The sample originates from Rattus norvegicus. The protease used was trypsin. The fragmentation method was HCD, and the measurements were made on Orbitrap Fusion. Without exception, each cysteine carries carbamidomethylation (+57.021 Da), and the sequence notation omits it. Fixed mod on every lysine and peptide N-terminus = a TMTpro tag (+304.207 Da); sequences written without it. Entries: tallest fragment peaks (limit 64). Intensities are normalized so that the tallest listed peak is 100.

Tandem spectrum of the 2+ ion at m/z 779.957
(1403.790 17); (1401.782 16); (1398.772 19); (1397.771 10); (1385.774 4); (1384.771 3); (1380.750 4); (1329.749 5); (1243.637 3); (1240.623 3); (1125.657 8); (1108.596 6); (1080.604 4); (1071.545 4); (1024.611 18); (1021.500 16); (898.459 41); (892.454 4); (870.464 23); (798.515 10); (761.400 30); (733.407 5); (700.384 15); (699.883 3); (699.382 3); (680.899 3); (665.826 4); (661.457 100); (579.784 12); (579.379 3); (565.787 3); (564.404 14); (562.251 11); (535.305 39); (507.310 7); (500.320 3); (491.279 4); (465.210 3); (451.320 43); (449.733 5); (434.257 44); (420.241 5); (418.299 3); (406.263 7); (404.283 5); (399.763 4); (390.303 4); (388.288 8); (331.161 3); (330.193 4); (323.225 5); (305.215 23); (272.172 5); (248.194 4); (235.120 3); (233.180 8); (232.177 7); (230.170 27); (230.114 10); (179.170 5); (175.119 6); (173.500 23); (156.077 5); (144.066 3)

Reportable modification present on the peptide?
Nope.

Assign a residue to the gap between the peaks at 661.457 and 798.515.
For a gap of 137.058, the match is histidine (H), with residue mass 137.059.

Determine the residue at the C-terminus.
Lysine (K)

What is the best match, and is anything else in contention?
1) ETPEHPLK: 98%

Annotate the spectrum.
451.320 = y1 | 564.404 = y2 | 661.457 = y3 | 798.515 = y4 | 399.763 = y4++ | 1024.611 = y6 | 1125.657 = y7 | 434.257 = b1 | 535.305 = b2 | 761.400 = b4 | 898.459 = b5 | 449.733 = b5++ | 1108.596 = b7 | 406.263 = a1 | 507.310 = a2 | 733.407 = a4 | 870.464 = a5 | 1080.604 = a7 | 235.120 = internal HP | 465.210 = internal TPEH | 305.215 = intact tag

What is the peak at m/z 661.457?
m/z 661.457 is assigned as y3, that is, the last 3 residues (PLK), charge 1+.

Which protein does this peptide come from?
Cell cycle and apoptosis regulator 2 (Ccar2, F1LM55), residues 337 to 344.

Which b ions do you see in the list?
b1, b2, b4, b5 and b7.

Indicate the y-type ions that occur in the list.
y1, y2, y3, y4, y6 and y7.